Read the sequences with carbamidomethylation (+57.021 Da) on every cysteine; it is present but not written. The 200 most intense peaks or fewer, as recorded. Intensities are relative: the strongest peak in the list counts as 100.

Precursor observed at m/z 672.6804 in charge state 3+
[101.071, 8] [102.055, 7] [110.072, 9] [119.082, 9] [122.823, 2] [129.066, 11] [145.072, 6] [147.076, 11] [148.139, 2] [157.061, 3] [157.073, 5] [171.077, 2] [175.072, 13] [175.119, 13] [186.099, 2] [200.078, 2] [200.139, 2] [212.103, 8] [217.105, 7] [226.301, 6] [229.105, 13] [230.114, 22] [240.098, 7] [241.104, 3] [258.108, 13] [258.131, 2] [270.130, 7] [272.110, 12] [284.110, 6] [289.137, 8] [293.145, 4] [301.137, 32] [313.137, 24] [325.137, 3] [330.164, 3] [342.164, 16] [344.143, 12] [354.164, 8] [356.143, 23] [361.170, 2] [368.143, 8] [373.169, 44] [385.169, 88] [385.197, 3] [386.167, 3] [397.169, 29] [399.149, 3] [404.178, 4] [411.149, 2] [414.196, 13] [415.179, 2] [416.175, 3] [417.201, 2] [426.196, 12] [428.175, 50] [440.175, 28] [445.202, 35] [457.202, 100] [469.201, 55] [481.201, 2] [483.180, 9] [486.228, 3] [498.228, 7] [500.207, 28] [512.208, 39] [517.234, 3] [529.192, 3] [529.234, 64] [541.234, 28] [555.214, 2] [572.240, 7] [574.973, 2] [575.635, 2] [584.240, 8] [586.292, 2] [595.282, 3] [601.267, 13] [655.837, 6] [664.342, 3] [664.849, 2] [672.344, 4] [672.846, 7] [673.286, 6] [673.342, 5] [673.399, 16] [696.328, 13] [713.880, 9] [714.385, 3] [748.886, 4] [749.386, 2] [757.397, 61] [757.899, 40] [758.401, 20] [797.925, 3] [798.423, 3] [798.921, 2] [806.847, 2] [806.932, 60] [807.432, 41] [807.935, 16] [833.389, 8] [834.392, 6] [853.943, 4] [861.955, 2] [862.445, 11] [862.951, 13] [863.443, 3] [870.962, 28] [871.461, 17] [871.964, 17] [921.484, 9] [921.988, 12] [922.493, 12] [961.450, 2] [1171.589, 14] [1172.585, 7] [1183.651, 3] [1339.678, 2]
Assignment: SSTQVSVRPLQHTQYER (near certain, 99%)
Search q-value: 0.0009
Protein's organism: Mus musculus
Measured neutral mass: 2015.019 Da
Specificity: one end was not made by the enzyme
Ions assigned: 175.119 y1 | 595.282 y4 | 696.328 y5 | 833.389 y6 | 417.201 y6^2+ | 961.450 y7 | 1171.589 y9 | 586.292 y9^2+ | 664.342 y10^2+ | 713.880 y11^2+ | 757.397 y12^2+ | 806.932 y13^2+ | 870.962 y14^2+ | 921.484 y15^2+ | 175.072 b2 | 404.178 b4 | 1183.651 b11 | 289.137 y4-18^2+ | 655.837 y10-17^2+ | 748.886 y12-17^2+ | 797.925 y13-18^2+ | 861.955 y14-18^2+ | 862.445 y14-17^2+ | 157.061 b2-18 | 258.108 b3-18 | 386.167 b4-18 | 147.076 a2 | 101.071 imm(Q) | 102.055 imm(E) | 110.072 imm(H) | 664.849 y10^2+ M+1 | 714.385 y11^2+ M+1 | 749.386 y12-17^2+ M+1 | 757.899 y12^2+ M+1 | 758.401 y12^2+ M+2 | 798.423 y13-18^2+ M+1 | 798.921 y13-18^2+ M+2 | 807.432 y13^2+ M+1 | 807.935 y13^2+ M+2 | 834.392 y6 M+1 | 862.951 y14-17^2+ M+1 | 871.461 y14^2+ M+1 | 871.964 y14^2+ M+2 | 921.988 y15^2+ M+1 | 922.493 y15^2+ M+2 | 1172.585 y9 M+1

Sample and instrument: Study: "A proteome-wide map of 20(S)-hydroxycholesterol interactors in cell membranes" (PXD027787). The sample was sourced from Mus musculus. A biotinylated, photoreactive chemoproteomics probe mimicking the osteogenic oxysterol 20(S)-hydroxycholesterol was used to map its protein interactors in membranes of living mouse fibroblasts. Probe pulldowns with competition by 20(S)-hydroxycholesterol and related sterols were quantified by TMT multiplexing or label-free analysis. Sample conditions: strain: NIH3T3; material: cell lysate; extract: biotinylated 20(S)-hydroxycholesterol probe pulldown. Peptides were generated by digestion with trypsin. Precursors were fragmented using HCD.